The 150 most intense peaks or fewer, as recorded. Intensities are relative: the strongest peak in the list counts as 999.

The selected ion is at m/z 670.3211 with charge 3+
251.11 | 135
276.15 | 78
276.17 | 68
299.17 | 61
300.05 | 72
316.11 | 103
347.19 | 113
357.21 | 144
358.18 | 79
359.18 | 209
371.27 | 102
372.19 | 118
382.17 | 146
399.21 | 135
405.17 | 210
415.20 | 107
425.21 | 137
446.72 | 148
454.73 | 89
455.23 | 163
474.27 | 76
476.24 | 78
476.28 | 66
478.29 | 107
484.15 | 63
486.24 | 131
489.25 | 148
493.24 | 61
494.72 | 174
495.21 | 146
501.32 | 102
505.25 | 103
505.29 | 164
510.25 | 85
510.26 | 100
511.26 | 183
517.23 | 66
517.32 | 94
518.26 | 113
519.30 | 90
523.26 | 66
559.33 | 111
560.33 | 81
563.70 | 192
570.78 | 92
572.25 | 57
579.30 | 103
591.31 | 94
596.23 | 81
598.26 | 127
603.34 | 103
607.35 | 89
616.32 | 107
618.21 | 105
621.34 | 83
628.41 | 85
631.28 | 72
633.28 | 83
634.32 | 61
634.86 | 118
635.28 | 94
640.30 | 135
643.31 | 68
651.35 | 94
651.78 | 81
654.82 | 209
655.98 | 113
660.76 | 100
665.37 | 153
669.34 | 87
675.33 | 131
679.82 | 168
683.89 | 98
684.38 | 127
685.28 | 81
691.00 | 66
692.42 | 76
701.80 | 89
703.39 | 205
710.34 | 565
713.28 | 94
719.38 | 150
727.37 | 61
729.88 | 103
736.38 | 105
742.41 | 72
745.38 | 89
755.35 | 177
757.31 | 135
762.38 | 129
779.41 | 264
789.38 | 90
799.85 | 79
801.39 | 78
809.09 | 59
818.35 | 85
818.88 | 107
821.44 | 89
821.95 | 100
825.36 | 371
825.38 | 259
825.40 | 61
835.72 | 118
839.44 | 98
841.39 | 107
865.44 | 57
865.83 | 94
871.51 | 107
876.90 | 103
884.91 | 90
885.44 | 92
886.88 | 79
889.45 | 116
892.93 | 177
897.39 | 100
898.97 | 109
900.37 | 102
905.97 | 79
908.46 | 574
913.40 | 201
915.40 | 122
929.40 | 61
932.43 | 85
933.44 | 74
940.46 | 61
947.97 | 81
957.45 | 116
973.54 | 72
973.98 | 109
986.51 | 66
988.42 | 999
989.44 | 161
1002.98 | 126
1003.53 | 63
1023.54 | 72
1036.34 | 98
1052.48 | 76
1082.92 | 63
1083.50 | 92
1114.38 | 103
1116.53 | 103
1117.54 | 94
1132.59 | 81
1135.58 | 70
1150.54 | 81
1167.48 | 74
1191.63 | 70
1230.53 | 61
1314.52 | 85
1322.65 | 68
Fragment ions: 347.19 = y(3) +AEK, 510.26 = y(4) +Y, 710.34 = y(6) +AE, 825.36 = y(7) +D, 988.42 = y(8) +Y, 494.72 = y(8)++, 679.82 = y(11)++ +QEI, 276.17 = b(2) +FK, 651.35 = b(5) +DIF, 779.41 = b(6) +Q, 908.46 = b(7) +E, 454.73 = b(7)++, 493.24 = y(4)-NH3, 1083.50 = y(9)-H2O, 801.39 = y(13)-NH3++, 634.32 = b(5)-NH3, 762.38 = b(6)-NH3, 1003.53 = b(8)-H2O, 518.26 = internal-IFQE
Candidates:
- FKDIFQEIYDAEYAEK [high]
Modifications: none
Formula: C94H133N19O30
Bonds covered: 9 of 15
Protein: Isocitrate dehydrogenase [NADP] (CCNA_02607, A0A0H3C9I5)
Location: 221-236
Neutral mass: 2007.941 Da
Residues the ladder does not order: F1-K2, D3-F5, A11-E12, A14-K16

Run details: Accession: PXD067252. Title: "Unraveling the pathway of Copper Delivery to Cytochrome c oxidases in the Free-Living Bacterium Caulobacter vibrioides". The biological material was derived from Caulobacter vibrioides NA1000. The sample: strain: NA1000; material: whole cells. Proteolytic enzyme: trypsin. MS instrument: timsTOF Pro.